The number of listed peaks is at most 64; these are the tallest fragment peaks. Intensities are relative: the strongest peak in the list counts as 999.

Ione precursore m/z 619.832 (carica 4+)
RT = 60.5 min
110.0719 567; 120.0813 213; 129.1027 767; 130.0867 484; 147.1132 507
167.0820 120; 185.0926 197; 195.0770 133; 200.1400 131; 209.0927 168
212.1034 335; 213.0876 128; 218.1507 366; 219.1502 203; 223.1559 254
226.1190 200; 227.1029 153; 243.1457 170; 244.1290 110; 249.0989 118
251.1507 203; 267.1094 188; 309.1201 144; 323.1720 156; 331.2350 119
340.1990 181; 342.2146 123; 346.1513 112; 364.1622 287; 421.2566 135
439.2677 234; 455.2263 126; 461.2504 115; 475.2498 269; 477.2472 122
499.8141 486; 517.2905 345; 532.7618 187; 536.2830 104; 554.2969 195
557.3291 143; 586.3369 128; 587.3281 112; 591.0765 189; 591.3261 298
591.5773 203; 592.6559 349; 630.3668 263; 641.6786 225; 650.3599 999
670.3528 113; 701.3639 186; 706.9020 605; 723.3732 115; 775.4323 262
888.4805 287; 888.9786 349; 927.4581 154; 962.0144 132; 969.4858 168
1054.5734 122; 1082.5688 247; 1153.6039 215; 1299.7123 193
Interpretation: DPNKVFPEHIGEDVLRPAMLAK, 99%
Theoretical neutral mass: 2475.2944 Da; Matched intensity: 84%; Neutral mass: 2475.299 Da
Fragment annotation:
y1 147.1132
y2 218.1507
y3 331.2350
y6 630.3668
y9(2+) 499.8141
y10(2+) 557.3291
y12 1299.7123
y12(2+) 650.3599
y13(2+) 706.9020
y14(2+) 775.4323
y14(3+) 517.2905
y16(2+) 888.4805
y16(3+) 592.6559
y17(2+) 962.0144
y17(3+) 641.6786
y21(4+) 591.0765
b2 213.0876
b4 455.2263
b5 554.2969
b6 701.3639
b8 927.4581
b9(2+) 532.7618
y1-H2O 129.1027
y1-NH3 130.0867
y2-H2O 200.1400
b2-H2O 195.0770
b3-H2O 309.1201
b5-H2O 536.2830
a2 185.0926
internal PE-H2O 209.0927
internal PN 212.1034
internal HI-CO 223.1559
internal PE 227.1029
internal NK 243.1457
internal EH-H2O 249.0989
internal HI 251.1507
internal EH 267.1094
internal PNK 340.1990
internal NKV 342.2146
internal PEH-H2O 346.1513
internal PEH 364.1622
internal PNKV 439.2677
internal PEHI 477.2472
internal PNKVF 586.3369
imm(H) 110.0719
imm(F) 120.0813
y21(4+)+i 591.3261
y21(4+)+2i 591.5773
y16(2+)+i 888.9786

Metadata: Sample source (organism): Homo sapiens. Digestion enzyme: trypsin. Which fragmentation method? HCD.